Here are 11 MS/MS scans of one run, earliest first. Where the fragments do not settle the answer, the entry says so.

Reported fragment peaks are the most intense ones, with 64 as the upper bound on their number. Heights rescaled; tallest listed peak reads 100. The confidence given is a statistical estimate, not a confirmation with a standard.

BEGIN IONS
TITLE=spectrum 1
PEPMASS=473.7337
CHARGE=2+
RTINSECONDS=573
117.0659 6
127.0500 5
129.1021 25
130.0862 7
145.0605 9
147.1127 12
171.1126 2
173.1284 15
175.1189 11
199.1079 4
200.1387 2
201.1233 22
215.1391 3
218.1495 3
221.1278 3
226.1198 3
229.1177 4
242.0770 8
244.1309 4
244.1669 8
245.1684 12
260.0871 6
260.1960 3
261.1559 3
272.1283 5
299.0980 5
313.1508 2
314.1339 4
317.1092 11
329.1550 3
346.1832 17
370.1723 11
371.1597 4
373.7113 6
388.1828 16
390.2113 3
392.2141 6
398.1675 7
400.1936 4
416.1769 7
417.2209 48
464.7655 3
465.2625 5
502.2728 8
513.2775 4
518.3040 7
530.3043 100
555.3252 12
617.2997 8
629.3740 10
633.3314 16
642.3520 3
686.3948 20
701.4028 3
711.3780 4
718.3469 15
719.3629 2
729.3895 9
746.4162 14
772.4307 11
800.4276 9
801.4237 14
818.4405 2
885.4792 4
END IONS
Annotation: 175.1189 is y1 | 502.2728 is y4 | 617.2997 is y5 | 718.3469 is y6 | 229.1177 is b2 | 201.1233 is a2
Possible identities:
#1 DLTDAQQR (90%)
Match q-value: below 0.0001; Measured neutral mass: 945.453 Da
Another precursor seems to contribute: GSDGVIAGNR, 2+, precursor 473.24. Ions: 145.0605 is b2 | 260.0871 is b3 | 317.1092 is b4 | 346.1832 is y3 | 416.1769 is b5 | 417.2209 is y4 | 530.3043 is y5 | 629.3740 is y6 | 686.3948 is y7 | 801.4237 is y8

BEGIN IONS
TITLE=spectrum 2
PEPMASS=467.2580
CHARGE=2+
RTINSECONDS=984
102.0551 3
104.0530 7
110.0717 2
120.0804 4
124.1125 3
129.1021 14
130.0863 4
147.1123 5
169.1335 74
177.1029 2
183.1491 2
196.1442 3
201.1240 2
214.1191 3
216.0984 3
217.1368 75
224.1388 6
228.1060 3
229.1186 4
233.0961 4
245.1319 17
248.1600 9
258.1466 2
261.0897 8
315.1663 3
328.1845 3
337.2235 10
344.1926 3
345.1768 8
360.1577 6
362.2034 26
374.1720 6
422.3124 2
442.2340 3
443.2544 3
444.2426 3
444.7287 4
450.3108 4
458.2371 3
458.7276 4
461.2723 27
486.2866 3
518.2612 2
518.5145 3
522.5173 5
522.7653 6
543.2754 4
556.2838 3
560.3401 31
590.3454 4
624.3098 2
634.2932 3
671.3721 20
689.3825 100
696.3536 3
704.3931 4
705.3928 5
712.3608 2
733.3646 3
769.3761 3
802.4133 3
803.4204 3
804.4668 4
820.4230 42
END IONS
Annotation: 147.1123 is y1 | 248.1600 is y2 | 362.2034 is y3 | 461.2723 is y4 | 560.3401 is y5 | 689.3825 is y6 | 820.4230 is y7 | 245.1319 is b2 | 374.1720 is b3 | 129.1021 is y1-H2O | 130.0863 is y1-NH3 | 344.1926 is y3-H2O | 345.1768 is y3-NH3 | 444.2426 is y4-NH3 | 671.3721 is y6-H2O | 802.4133 is y7-H2O | 217.1368 is a2 | 201.1240 is int. EV-CO | 214.1191 is int. VN | 216.0984 is int. NT | 229.1186 is int. EV | 233.0961 is int. ME-CO | 261.0897 is int. ME | 315.1663 is int. VNT | 328.1845 is int. EVV | 360.1577 is int. MEV | 102.0551 is immonium E | 104.0530 is immonium M
Possible identities:
#1 LMEVVNTK (99%)
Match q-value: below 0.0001; Measured neutral mass: 932.501 Da

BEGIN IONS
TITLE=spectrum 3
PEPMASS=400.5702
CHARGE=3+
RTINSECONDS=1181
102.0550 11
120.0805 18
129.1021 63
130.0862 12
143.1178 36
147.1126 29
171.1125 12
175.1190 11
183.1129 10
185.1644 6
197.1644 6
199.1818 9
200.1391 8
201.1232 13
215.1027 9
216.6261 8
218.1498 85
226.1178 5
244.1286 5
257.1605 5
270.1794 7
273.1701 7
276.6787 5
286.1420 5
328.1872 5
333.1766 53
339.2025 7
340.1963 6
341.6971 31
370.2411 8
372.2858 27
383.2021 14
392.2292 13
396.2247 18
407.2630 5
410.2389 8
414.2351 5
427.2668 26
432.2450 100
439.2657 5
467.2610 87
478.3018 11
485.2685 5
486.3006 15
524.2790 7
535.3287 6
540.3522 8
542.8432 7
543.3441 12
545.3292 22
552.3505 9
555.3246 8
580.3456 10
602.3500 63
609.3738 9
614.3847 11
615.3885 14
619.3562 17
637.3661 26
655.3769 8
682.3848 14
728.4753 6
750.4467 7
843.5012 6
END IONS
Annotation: 147.1126 is y1 | 218.1498 is y2 | 333.1766 is y3 | 432.2450 is y4 | 216.6261 is y4²⁺ | 545.3292 is y5 | 273.1701 is y5²⁺ | 602.3500 is y6 | 486.3006 is y10²⁺ | 485.2685 is b5 | 655.3769 is b7 | 129.1021 is y1-H2O | 130.0862 is y1-NH3 | 200.1391 is y2-H2O | 414.2351 is y4-H2O | 339.2025 is b3-H2O | 410.2389 is b4-H2O | 467.2610 is b5-H2O | 580.3456 is b6-H2O | 637.3661 is b7-H2O | 750.4467 is b8-H2O | 102.0550 is a1 | 201.1232 is a2 | 143.1178 is int. GL-CO | 171.1125 is int. GL | 215.1027 is int. VD | 257.1605 is int. KAG | 270.1794 is int. GLV | 286.1420 is int. VDA | 328.1872 is int. LVD
Possible identities:
#1 EVKAGLGLVDAK (99%)
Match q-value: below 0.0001; Measured neutral mass: 1198.689 Da

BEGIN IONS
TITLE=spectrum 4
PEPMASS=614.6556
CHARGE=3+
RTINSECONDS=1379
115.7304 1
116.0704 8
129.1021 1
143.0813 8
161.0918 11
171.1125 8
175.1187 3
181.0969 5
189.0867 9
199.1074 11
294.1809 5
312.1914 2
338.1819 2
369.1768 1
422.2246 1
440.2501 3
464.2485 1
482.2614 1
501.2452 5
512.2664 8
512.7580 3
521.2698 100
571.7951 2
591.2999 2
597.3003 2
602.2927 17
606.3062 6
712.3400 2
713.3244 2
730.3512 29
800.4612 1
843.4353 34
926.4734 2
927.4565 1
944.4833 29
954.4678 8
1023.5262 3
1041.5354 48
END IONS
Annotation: 175.1187 is y1 | 800.4612 is y7 | 712.3400 is b14-H2O²⁺
Possible identities:
#1 DGGHSSYPLKEGVNIIR (60%)
#2 none of these (40%)
Measured neutral mass: 1840.945 Da
Another precursor seems to contribute: STPTLQTYYR, 2+, precursor 615.31. Ions: 189.0867 is b2 | 338.1819 is y2 | 501.2452 is y3 | 602.2927 is y4 | 730.3512 is y5 | 843.4353 is y6 | 944.4833 is y7 | 1041.5354 is y8

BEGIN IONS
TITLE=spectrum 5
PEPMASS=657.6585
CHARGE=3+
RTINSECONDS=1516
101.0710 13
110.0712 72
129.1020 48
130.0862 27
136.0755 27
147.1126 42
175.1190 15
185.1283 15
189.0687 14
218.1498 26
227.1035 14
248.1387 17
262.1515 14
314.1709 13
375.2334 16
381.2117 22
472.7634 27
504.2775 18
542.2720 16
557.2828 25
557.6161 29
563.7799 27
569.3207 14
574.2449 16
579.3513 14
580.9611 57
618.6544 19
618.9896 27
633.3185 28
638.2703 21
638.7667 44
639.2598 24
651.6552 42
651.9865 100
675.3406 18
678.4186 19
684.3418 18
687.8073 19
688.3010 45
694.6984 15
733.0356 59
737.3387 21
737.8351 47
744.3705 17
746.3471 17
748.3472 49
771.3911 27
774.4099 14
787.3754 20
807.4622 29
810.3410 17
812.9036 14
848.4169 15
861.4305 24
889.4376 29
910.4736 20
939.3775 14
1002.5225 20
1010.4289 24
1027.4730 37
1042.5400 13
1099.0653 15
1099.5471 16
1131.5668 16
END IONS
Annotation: 147.1126 is y1 | 218.1498 is y2 | 381.2117 is y3 | 579.3513 is y5 | 678.4186 is y6 | 807.4622 is y7 | 472.7634 is y8²⁺ | 744.3705 is y13²⁺ | 812.9036 is y14²⁺ | 542.2720 is y14³⁺ | 848.4169 is y15²⁺ | 746.3471 is b13²⁺ | 129.1020 is y1-H2O | 130.0862 is y1-NH3 | 810.3410 is b7-NH3 | 939.3775 is b8-NH3 | 1010.4289 is b9-NH3 | 574.2449 is b10-NH3²⁺ | 638.2703 is b11-H2O²⁺ | 638.7667 is b11-NH3²⁺ | 687.8073 is b12-H2O²⁺ | 688.3010 is b12-NH3²⁺ | 737.3387 is b13-H2O²⁺ | 737.8351 is b13-NH3²⁺ | 787.3754 is b14-NH3²⁺ | 101.0710 is a1 | 248.1387 is a2 | 651.6552 is precursor-H2O³⁺ | 651.9865 is precursor-NH3³⁺ | 110.0712 is immonium H | 136.0755 is immonium Y
Possible identities:
#1 QFAHDLDEAHEVVVYAK (99%)
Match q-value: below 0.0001; Measured neutral mass: 1969.954 Da
Another precursor seems to contribute: ERVPSGMHARPSVHQALLDDPELDEEISR, 5+, precursor 657.53. Ions: 175.1190 is y1 | 262.1515 is y2 | 375.2334 is y3 | 504.2775 is y4 | 633.3185 is y5 | 748.3472 is y6 | 861.4305 is y7

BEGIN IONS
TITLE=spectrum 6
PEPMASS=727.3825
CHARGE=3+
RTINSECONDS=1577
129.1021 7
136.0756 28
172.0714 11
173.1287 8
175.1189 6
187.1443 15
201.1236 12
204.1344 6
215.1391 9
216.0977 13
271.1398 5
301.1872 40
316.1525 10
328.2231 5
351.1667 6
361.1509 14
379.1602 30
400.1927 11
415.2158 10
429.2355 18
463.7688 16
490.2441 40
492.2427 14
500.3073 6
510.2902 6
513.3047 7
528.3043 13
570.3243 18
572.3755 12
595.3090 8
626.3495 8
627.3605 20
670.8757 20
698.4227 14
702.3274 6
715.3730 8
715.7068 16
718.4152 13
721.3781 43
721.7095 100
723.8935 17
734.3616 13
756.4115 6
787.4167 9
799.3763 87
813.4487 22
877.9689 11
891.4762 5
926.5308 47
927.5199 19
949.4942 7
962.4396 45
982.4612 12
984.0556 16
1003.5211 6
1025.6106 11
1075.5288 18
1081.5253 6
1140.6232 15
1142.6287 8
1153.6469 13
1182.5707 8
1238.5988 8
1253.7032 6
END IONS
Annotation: 175.1189 is y1 | 734.3616 is y7 | 595.3090 is y11²⁺ | 787.4167 is y14²⁺ | 723.8935 is b12²⁺ | 1003.5211 is b18²⁺ | 949.4942 is y17-NH3²⁺ | 721.3781 is precursor-H2O³⁺ | 721.7095 is precursor-NH3³⁺
Possible identities:
#1 QHLLDLRDRALDNMSGVAR (60%)
#2 none of these (40%)
Measured neutral mass: 2179.126 Da
Another precursor seems to contribute: ISLDVLDKPATPGK, 2+, precursor 727.42. Ions: 201.1236 is b2 | 204.1344 is y2 | 301.1872 is y3 | 429.2355 is b4 | 528.3043 is b5 | 570.3243 is y6 | 698.4227 is y7 | 756.4115 is b7 | 813.4487 is y8 | 926.5308 is y9 | 1140.6232 is y11 | 1153.6469 is b11 | 1253.7032 is y12

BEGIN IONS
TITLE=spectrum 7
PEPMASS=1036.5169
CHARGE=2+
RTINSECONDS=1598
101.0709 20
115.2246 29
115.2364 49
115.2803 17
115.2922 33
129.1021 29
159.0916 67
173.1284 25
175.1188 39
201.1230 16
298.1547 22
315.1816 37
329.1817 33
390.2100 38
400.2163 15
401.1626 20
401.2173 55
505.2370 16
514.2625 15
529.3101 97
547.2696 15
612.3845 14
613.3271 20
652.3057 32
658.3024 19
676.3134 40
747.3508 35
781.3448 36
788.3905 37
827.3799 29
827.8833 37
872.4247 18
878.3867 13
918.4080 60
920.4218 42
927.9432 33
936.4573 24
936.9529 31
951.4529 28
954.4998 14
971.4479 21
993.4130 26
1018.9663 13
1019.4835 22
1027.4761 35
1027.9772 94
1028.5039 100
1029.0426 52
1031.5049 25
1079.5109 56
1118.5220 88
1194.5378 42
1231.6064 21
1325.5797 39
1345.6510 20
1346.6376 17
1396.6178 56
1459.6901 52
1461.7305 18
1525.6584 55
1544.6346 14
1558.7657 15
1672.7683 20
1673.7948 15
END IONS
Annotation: 175.1188 is y1 | 390.2100 is y3 | 505.2370 is y4 | 652.3057 is y5 | 781.3448 is y6 | 918.4080 is y7 | 1118.5220 is y9 | 1231.6064 is y10 | 1345.6510 is y11 | 1459.6901 is y12 | 1558.7657 is y13 | 872.4247 is y15²⁺ | 936.4573 is y16²⁺ | 201.1230 is b2 | 329.1817 is b3 | 400.2163 is b4 | 514.2625 is b5 | 613.3271 is b6 | 954.4998 is b9 | 927.9432 is y16-NH3²⁺ | 173.1284 is a2 | 101.0709 is immonium Q | 936.9529 is y16²⁺ M+1
Possible identities:
#1 TVQANVNNISLHEFDNTR (99%)
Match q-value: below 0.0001; Measured neutral mass: 2071.019 Da

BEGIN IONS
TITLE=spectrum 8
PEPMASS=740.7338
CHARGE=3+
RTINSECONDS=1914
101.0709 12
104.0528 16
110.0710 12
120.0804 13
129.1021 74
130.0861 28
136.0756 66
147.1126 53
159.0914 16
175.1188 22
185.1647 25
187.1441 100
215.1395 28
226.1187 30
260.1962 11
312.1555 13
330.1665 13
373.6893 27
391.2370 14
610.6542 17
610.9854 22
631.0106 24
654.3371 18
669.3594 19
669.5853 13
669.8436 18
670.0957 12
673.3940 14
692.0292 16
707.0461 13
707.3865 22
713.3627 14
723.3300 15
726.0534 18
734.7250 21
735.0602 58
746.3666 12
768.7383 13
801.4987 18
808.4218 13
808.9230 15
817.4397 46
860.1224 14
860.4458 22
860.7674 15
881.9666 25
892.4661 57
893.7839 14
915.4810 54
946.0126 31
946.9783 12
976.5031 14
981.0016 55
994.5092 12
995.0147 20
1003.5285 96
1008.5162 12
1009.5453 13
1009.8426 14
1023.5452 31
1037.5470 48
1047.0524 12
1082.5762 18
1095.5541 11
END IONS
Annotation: 147.1126 is y1 | 260.1962 is y2 | 391.2370 is y3 | 817.4397 is y13²⁺ | 881.9666 is y14²⁺ | 946.0126 is y15²⁺ | 631.0106 is y15³⁺ | 1003.5285 is y16²⁺ | 707.0461 is y17³⁺ | 215.1395 is b2 | 330.1665 is b3 | 915.4810 is b15²⁺ | 981.0016 is b16²⁺ | 1037.5470 is b17²⁺ | 129.1021 is y1-H2O | 130.0861 is y1-NH3 | 808.9230 is y13-NH3²⁺ | 994.5092 is y16-H2O²⁺ | 995.0147 is y16-NH3²⁺ | 312.1555 is b3-H2O | 187.1441 is a2 | 734.7250 is precursor-H2O³⁺ | 735.0602 is precursor-NH3³⁺ | 104.0528 is immonium M | 159.0914 is immonium W | 707.3865 is y17³⁺ M+1
Possible identities:
#1 TLDKEIRTWTSLRNDMIK (90%)
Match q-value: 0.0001; Measured neutral mass: 2219.180 Da

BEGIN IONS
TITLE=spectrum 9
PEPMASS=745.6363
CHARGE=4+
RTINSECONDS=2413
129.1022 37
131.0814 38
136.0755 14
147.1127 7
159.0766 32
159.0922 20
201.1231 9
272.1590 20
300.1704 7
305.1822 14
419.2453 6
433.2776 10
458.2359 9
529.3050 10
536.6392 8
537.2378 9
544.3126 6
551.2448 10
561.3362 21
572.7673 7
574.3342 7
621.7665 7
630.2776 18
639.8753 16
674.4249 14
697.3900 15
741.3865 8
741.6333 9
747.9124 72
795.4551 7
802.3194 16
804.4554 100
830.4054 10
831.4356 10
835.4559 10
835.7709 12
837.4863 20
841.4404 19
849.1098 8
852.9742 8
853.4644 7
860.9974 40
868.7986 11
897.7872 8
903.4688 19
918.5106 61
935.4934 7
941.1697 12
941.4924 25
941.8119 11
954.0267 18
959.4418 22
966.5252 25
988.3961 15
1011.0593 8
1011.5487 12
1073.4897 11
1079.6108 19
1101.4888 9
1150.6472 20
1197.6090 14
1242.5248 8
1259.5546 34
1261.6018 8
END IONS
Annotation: 147.1127 is y1 | 305.1822 is y3 | 433.2776 is y4 | 561.3362 is y5 | 674.4249 is y6 | 837.4863 is y7 | 419.2453 is y7²⁺ | 966.5252 is y8 | 1079.6108 is y9 | 1150.6472 is y10 | 639.8753 is y11²⁺ | 697.3900 is y12²⁺ | 747.9124 is y13²⁺ | 804.4554 is y14²⁺ | 536.6392 is y14³⁺ | 860.9974 is y15²⁺ | 574.3342 is y15³⁺ | 918.5106 is y16²⁺ | 954.0267 is y17²⁺ | 1011.0593 is y18²⁺ | 1197.6090 is y21²⁺ | 841.4404 is y22³⁺ | 903.4688 is y23³⁺ | 159.0766 is b2 | 272.1590 is b3 | 458.2359 is b4 | 830.4054 is b7 | 959.4418 is b8 | 1073.4897 is b9 | 572.7673 is b10²⁺ | 1259.5546 is b11 | 630.2776 is b11²⁺ | 129.1022 is y1-H2O | 201.1231 is y2-NH3 | 544.3126 is y5-NH3 | 795.4551 is y14-H2O²⁺ | 1242.5248 is b11-NH3 | 621.7665 is b11-NH3²⁺ | 131.0814 is a2 | 741.3865 is precursor-NH3⁴⁺ | 300.1704 is int. LW | 136.0755 is immonium Y | 159.0922 is immonium W | 741.6333 is precursor-NH3⁴⁺ M+1
Possible identities:
#1 SALWKDEENADIITDKAIEYIQKSAK (99%)
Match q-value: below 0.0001; Measured neutral mass: 2978.516 Da

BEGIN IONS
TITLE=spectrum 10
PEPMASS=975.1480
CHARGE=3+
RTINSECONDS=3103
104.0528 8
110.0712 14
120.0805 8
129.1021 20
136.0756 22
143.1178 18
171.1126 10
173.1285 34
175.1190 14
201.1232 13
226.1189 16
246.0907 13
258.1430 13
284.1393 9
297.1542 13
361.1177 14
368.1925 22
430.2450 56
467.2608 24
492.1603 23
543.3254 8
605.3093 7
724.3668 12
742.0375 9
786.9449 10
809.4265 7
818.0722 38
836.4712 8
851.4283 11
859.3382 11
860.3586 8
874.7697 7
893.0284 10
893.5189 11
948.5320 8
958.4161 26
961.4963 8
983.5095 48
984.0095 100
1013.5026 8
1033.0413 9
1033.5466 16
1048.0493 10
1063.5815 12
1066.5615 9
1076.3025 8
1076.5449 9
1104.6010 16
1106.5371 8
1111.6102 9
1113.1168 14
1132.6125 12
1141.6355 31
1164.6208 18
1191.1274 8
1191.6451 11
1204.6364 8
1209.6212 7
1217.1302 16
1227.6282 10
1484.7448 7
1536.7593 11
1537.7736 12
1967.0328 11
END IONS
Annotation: 430.2450 is y3 | 543.3254 is y4 | 809.4265 is y6 | 1164.6208 is y9 | 983.5095 is y18²⁺ | 1033.0413 is y19²⁺ | 246.0907 is b3 | 492.1603 is b5 | 859.3382 is b9 | 958.4161 is b10 | 129.1021 is y1-H2O | 297.1542 is int. PQA | 361.1177 is int. GGMD | 368.1925 is int. PQAA | 467.2608 is int. PQAAV | 104.0528 is immonium M | 110.0712 is immonium H | 120.0805 is immonium F | 984.0095 is y18²⁺ M+1 | 1033.5466 is y19²⁺ M+1
Possible identities:
#1 MGGMDPQAAVPGGTGLGFDELLEHIPWK (90%)
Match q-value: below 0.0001; Measured neutral mass: 2922.422 Da

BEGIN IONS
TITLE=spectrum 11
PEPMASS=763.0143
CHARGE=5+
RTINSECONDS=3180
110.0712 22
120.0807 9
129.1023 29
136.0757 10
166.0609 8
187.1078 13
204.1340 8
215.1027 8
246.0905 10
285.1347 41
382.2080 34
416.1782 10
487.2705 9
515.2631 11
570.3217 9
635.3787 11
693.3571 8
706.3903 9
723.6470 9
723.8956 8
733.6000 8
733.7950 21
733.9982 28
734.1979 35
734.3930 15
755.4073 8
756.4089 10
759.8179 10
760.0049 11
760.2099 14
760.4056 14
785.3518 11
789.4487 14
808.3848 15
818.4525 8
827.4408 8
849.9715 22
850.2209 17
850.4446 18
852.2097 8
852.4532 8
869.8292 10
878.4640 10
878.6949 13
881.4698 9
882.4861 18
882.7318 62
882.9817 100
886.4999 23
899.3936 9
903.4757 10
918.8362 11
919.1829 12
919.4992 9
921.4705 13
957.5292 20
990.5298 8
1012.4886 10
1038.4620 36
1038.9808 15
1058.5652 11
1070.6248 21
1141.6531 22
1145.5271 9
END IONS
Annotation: 204.1340 is y2 | 693.3571 is y7 | 808.3848 is y8 | 921.4705 is y9 | 755.4073 is y15²⁺ | 1058.5652 is y20²⁺ | 733.6000 is y35⁵⁺ | 285.1347 is b2 | 416.1782 is b3 | 129.1023 is y1-H2O | 187.1078 is y2-NH3 | 110.0712 is immonium H | 120.0807 is immonium F | 733.7950 is y35⁵⁺ M+1 | 733.9982 is y35⁵⁺ M+2 | 734.1979 is y35⁵⁺ M+3
Possible identities:
#1 FHMQDVLRAGGVSAIIHEIARIPGALHLDAMTVSGK (60%)
#2 none of these (40%)
Measured neutral mass: 3810.035 Da

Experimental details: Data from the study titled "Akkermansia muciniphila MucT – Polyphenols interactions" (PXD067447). The analysed material came from Akkermansia muciniphila ATCC BAA-835. Conditions of this sample: strain: MucT (ATCC BAA-835); material: cells; medium: basal medium; treatment: vehicle control; time: 12 h. Cleavage enzyme: trypsin. Instrument: Orbitrap Exploris 480 (fragmentation by HCD).